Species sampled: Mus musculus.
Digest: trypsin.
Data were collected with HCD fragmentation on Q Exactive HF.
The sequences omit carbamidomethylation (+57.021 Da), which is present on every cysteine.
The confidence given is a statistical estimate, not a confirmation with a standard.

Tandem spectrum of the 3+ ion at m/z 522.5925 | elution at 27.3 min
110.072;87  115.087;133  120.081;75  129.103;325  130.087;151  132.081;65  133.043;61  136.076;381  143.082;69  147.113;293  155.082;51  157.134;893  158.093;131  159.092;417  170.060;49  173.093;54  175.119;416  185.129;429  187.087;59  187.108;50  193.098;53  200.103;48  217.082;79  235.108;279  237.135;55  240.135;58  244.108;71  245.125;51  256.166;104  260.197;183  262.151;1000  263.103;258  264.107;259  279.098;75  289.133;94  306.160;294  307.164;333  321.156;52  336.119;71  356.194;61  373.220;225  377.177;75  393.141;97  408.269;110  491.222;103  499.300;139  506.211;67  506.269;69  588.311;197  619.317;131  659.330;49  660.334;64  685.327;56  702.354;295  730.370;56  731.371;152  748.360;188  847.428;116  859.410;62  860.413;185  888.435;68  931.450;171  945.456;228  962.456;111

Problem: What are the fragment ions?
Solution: y1 +R 175.12; y2 +S 262.15; y3 +N(+0.98) 377.18; y4 +N 491.22; y5 +K 619.32; y6 +E 748.36; y7 +V 847.43; y8 +D 962.46; b2 +AL 185.13; b3 +A 256.17; y1-NH3 158.09; y2-NH3 245.13; a2 157.13; int. AAG 200.10; int. GYD 336.12; int. GGYD 393.14; immonium Y 136.08

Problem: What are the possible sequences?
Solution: ALAAGGYDVEKNN(+0.98)SR
Probability: 98%

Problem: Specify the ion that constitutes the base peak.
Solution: The signal at m/z 262.151 is annotated y2: the last 2 residues (SR), charge 1+.

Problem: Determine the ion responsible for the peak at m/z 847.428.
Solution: m/z 847.428 is y7: the last 7 residues (VEKNNSR), charge 1+.

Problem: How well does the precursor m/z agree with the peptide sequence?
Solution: That is an error of +4.8 ppm, since the calculated m/z is 522.5900.

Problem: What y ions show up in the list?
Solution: y1, y2, y3, y4, y5, y6, y7 and y8.